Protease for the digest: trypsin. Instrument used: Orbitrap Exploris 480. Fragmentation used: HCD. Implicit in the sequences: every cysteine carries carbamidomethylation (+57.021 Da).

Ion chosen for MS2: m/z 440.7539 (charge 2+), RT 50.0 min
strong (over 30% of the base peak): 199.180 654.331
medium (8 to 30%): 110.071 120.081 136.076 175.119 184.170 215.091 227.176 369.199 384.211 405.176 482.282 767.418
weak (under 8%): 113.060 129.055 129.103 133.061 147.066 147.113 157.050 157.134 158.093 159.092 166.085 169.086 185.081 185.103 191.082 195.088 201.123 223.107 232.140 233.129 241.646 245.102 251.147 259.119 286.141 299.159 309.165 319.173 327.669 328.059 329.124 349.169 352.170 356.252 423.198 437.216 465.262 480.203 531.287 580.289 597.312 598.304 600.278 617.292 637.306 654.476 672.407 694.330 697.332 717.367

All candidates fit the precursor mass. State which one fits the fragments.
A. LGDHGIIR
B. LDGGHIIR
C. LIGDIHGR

LIGDIHGR, choice C. In terms of matched b and y ions, the counts are 5 for A, 4 for B and 12 for C.

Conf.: very high
Explained peaks: 175.119 y1, 232.140 y2, 369.199 y3, 482.282 y4, 241.646 y4 2+, 597.312 y5, 299.159 y5 2+, 654.331 y6, 327.669 y6 2+, 767.418 y7, 384.211 y7 2+, 227.176 b2, 158.093 y1-NH3, 352.170 y3-NH3, 465.262 y4-NH3, 233.129 y4-NH3 2+, 580.289 y5-NH3, 637.306 y6-NH3, 199.180 a2, 195.088 int(HG), 286.141 int(IGD), 423.198 int(GDIH), 110.071 H immonium